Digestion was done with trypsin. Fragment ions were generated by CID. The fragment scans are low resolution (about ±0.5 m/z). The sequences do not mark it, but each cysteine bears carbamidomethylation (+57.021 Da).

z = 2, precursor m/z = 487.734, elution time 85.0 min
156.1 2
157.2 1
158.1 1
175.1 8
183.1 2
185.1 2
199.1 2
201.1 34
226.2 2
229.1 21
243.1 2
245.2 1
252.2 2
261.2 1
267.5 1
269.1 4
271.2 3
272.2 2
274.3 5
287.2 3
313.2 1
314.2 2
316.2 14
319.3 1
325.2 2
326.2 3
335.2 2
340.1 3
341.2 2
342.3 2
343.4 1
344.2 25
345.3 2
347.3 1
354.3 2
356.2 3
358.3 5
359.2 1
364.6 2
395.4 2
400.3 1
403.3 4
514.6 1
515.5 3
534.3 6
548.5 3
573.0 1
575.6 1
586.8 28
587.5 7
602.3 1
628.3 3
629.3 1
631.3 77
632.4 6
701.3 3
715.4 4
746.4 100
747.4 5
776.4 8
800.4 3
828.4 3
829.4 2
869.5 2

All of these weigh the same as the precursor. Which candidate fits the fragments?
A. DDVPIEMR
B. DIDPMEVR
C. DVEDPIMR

Option B. Per candidate, the matched b and y ions number 4 for A, 12 for B and 5 for C.

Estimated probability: 0.99
Labelled peaks: {"175.1": "y1", "201.1": "a2", "229.1": "b2", "274.3": "y2", "316.2": "a3 or y5++", "326.2": "b3-H2O", "344.2": "b3", "403.3": "y3", "534.3": "y4", "631.3": "y5", "632.4": "y5 iso1", "701.3": "b6", "746.4": "y6", "747.4": "y6 iso1", "800.4": "b7"}